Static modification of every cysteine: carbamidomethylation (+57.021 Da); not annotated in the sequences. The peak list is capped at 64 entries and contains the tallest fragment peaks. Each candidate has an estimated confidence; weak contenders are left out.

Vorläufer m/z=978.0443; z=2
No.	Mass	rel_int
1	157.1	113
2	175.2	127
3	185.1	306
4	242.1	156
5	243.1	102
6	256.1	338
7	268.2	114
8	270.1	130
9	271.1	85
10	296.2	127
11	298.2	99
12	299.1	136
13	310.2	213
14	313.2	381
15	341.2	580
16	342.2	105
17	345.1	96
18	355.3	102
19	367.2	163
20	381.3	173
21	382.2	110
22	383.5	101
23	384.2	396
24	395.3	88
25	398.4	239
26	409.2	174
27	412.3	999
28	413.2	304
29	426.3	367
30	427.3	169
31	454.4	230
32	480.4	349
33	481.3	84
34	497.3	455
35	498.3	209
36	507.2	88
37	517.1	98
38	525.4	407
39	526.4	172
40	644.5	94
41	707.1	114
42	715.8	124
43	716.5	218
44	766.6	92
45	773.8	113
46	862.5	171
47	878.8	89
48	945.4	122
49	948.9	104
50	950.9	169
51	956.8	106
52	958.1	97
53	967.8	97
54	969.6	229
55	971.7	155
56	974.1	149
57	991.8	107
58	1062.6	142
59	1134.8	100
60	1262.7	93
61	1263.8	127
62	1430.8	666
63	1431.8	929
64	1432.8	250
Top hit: LAALGVPAEAAEAFWLAVR
Reliability: confident
PTMs: none
Formula: C92H143N23O24
Calculated monoisotopic mass: 1954.0676 Da
Precursor error: +3.3 ppm
Explained intensity: 34%
Bonds covered: 10 of 18
From protein: Glutamate--tRNA ligase 2 (gltX2, A9W982)
Position in protein: 328-346
Organism: Methylorubrum extorquens
Peak labels: 175.2 -> y1; 345.1 -> y3; 644.5 -> y5; 862.5 -> y7; 1062.6 -> y9; 1262.7 -> y11; 1430.8 -> y13; 715.8 -> y13(2+); 185.1 -> b2; 256.1 -> b3; 426.3 -> b5; 525.4 -> b6; 341.2 -> a4; 398.4 -> a5; 497.3 -> a6; 157.1 -> a2 or y1-H2O; 526.4 -> b6 isotope

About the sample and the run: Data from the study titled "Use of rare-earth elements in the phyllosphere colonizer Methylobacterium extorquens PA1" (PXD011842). Taxon: Methylorubrum extorquens PA1. Sample conditions: strain: PA1; material: bacterial cells. The protease used was trypsin. Acquired on Orbitrap Fusion with HCD. MS2 resolution: low (0.5 m/z tolerance).